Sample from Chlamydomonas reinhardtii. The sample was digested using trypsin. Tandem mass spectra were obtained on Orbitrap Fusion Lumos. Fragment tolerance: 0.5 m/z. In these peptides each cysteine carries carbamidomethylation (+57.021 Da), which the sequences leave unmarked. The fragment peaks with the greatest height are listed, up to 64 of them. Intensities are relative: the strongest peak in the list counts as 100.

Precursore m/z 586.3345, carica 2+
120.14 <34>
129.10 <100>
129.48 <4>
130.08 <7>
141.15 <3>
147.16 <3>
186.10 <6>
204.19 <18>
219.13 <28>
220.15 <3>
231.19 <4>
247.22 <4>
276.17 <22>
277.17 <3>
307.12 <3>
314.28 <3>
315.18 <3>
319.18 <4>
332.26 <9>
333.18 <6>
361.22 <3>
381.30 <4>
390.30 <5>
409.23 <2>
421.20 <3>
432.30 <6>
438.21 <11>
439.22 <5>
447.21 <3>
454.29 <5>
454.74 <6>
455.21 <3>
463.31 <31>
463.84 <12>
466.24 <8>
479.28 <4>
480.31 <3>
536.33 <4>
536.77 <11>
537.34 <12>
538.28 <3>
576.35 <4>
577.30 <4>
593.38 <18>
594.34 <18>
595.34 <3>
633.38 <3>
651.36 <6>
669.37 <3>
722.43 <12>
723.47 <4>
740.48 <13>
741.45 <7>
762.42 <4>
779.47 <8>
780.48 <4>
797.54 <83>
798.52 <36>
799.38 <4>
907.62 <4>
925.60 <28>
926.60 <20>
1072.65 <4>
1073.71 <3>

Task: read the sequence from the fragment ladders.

Precursor at m/z 586.3345 and 2+, hence neutral mass 1170.654 Da.

Here is the y series, read from the C-terminus and starting from water plus a proton (19.018):
y1 147.16: +128.14 = K/Q
y2 204.19: +57.03 = G
y3 332.26: +128.07 = K/Q
y4 479.28: +147.02 = F
y5 536.33: +57.05 = G
y6 593.38: +57.05 = G
y7 740.48: +147.10 = F
y8 797.54: +57.06 = G
y9 925.60: +128.06 = K/Q
y10 1072.65: +147.05 = F
Spacing between the final y ion and MH+: 99.01 = V

Here is the b series, read from the N-terminus and starting from a proton (1.007):
b2 247.22: +246.21 = tentatively D + M, or F + V, or M(+15.99) + V, order unknown
b4 432.30: +185.08 = tentatively A + N, or G + K/Q, order unknown

The sequence assigned to this spectrum is VFKGFGGFKGK, and its computed mass is 1170.655 Da. The masses do not tell K from Q, so that choice is not read from the ladders.

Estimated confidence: very strong
Annotated peaks: 147.16 = y1 | 204.19 = y2 | 332.26 = y3 | 479.28 = y4 | 536.33 = y5 | 593.38 = y6 | 740.48 = y7 | 797.54 = y8 | 925.60 = y9 | 463.31 = y9(2+) | 1072.65 = y10 | 536.77 = y10(2+) | 247.22 = b2 | 432.30 = b4 | 129.10 = y1-H2O | 186.10 = y2-H2O | 314.28 = y3-H2O | 576.35 = y6-NH3 | 722.43 = y7-H2O | 779.47 = y8-H2O | 219.13 = a2 | 120.14 = immonium F | 741.45 = y7 iso1 | 798.52 = y8 iso1 | 926.60 = y9 iso1 | 1073.71 = y10 iso1